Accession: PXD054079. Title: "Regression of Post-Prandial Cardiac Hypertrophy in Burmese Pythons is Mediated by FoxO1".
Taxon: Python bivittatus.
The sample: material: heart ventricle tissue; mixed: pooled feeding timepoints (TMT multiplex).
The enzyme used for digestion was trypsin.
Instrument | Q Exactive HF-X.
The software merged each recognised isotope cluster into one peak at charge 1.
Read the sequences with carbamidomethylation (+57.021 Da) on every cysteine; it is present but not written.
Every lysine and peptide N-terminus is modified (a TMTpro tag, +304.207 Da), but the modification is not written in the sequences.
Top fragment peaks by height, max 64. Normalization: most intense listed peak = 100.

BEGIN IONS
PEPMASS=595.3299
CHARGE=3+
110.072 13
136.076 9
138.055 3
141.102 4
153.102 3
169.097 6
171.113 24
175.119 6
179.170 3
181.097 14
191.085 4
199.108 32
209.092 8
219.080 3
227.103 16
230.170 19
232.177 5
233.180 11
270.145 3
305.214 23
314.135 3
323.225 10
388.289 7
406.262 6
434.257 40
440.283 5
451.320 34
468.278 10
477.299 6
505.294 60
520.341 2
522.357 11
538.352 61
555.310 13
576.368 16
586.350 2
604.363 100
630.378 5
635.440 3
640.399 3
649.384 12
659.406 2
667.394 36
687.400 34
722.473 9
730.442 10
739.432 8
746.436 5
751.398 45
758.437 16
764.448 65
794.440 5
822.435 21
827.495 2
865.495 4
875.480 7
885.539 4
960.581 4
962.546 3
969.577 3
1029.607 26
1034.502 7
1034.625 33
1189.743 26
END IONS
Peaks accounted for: {"int(AP-CO)": 141.102, "int(AP)": 169.097, "int(AV)": 171.113, "int(PT-H2O)": 181.097, "int(M(ox)A-CO)": 191.085, "int(PT)": 199.108, "int(PE-H2O)": 209.092, "int(M(ox)A)": 219.080, "int(PE)": 227.103, "int(APT)": 270.145, "intact tag": 305.214, "int(PES)": 314.135, "a1": 406.262, "b1": 434.257, "y1": 451.320, "a2": 477.299, "b2": 505.294, "y2-H2O": 520.341, "y2": 538.352, "a3": 576.368, "b3-H2O": 586.350, "b3": 604.363, "y3-H2O": 649.384, "y3": 667.394, "b4-CH4SO": 687.400, "y4-H2O": 746.436, "b4": 751.398, "b5-CH4SO": 758.437, "y4": 764.448, "a5": 794.440, "b5": 822.435, "y5": 865.495, "y6": 962.546}
Top candidate: EAVM(ox)APTPESK (prob. 0.99)
Calculated monoisotopic mass: 1782.9683 Da; Explained intensity: 72%; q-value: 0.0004; Source protein: Dematin (DMTN, A0A9F5N100); Position in protein: 169-179; Protein's organism: Python bivittatus